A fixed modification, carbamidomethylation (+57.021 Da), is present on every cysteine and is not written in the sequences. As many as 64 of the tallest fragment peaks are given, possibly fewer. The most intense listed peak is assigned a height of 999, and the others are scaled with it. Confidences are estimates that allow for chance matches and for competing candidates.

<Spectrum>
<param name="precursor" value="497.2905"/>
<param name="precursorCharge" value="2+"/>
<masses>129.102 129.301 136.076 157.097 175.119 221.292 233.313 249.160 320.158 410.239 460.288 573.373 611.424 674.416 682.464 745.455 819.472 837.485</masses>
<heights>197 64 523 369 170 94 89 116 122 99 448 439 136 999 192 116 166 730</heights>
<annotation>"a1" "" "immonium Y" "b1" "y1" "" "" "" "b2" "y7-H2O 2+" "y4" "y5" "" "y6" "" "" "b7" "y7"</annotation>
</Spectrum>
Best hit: [Carbamyl]-LYTLTALR - probable
Error: +1.0 ppm
Share of listed intensity explained: 84%
Backbone bonds with an ion: 5 of 7
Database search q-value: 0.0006
Neutral mass: 992.566 Da

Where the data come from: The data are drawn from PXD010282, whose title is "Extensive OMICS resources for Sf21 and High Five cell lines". The study covers Spodoptera frugiperda and Trichoplusia ni. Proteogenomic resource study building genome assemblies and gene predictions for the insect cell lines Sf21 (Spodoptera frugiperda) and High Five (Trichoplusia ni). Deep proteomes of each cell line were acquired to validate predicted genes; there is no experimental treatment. Conditions of this sample: strain: High Five; material: cells; extract: tryptic peptides, high pH reversed-phase prefractionated; method: MaxQuant Andromeda peak list, HCD FTMS. Digestion: trypsin. Peaks come from MaxQuant's processed lists, in which most multiply charged fragments are given as 1+.